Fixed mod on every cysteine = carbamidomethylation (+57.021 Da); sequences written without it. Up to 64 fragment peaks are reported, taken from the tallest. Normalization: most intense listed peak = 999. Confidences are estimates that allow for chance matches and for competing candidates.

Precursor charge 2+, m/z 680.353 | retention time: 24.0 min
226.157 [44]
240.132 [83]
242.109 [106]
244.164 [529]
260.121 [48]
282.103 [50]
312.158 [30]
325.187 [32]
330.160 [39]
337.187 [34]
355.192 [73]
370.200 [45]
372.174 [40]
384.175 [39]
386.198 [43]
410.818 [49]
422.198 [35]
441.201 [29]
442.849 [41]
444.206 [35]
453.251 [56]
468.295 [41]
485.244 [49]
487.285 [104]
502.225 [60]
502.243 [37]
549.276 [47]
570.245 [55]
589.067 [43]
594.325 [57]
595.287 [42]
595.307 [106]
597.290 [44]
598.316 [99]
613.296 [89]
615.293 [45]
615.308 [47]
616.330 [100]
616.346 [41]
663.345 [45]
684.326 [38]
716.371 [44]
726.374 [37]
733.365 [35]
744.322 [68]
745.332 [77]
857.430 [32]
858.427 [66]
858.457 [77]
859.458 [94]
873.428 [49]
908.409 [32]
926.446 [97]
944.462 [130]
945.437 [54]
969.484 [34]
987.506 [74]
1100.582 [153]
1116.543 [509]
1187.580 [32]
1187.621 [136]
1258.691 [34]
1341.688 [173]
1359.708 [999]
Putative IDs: {"TASLEQ[+0.9840]IEKDPK": 0.98}
Elemental formula: C58H98N14O23
Monoisotopic mass: 1358.6929 Da
Explained intensity: 58%
Protein: Cbb3-type cytochrome c oxidase subunit (ccoP, A0A0H3C806)
Position in protein: 93-104
Order taken from the database: T1-A2, Q6-I7, K9-D10, P11-K12
Peak identities: 226.16 y2-H2O, 242.11 b3-H2O, 244.16 y2, 260.12 b3, 355.19 b4-H2O, 372.17 internal LEQ[+0.9840], 485.24 y8-H2O++, 487.29 y4, 502.24 b5, 598.32 y5-H2O, 616.33 y5, 726.37 b7-H2O, 858.46 y7, 873.43 b8, 969.48 y8-H2O, 987.51 y8, 1100.58 y9, 1116.54 b10, 1187.62 y10, 1359.71 precursor

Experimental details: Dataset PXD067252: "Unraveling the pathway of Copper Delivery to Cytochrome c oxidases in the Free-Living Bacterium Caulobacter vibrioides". Sampled organism(s): Caulobacter vibrioides NA1000. Recorded for this sample: strain: NA1000; material: whole cells. The peptides result from digestion with trypsin. Spectra were acquired on timsTOF Pro.